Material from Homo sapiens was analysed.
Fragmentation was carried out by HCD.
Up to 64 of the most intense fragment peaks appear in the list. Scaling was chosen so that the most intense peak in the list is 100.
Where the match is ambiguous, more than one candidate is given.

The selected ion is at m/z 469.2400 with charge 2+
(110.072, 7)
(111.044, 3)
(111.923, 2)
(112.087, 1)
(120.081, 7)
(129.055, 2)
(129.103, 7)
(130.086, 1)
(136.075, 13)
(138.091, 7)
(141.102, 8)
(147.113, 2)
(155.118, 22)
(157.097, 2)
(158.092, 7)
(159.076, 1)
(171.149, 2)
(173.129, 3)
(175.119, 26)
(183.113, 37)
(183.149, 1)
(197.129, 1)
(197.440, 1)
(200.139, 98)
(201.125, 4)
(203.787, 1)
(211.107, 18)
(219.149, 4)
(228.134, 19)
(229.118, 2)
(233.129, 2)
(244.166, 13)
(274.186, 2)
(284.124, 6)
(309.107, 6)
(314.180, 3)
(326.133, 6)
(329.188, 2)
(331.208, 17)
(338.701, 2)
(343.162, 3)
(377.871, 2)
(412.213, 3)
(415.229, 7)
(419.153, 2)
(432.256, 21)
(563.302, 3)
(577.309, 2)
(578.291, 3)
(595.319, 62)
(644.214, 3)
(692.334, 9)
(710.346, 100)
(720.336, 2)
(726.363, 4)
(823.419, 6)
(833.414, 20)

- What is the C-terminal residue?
  Arginine, written R.

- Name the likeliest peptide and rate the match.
  NLDYTGVR [99%]

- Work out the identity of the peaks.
  imm. R-NH3 (112.087), internal GV-CO (129.103), imm. Y (136.075), internal GV (157.097), y1-NH3 (158.092), internal TG (159.076), y1 (175.119), a2 (200.139), internal LD-CO (201.125), b2-NH3 (211.107), b2 (228.134), internal LD (229.118), y2 (274.186), y3-NH3 (314.180), b3-NH3 (326.133), y3 (331.208), b3 (343.162), y4-NH3 (415.229), y4 (432.256), y5-H2O (577.309), y5-NH3 (578.291), y5 (595.319), y6-H2O (692.334), y6 (710.346)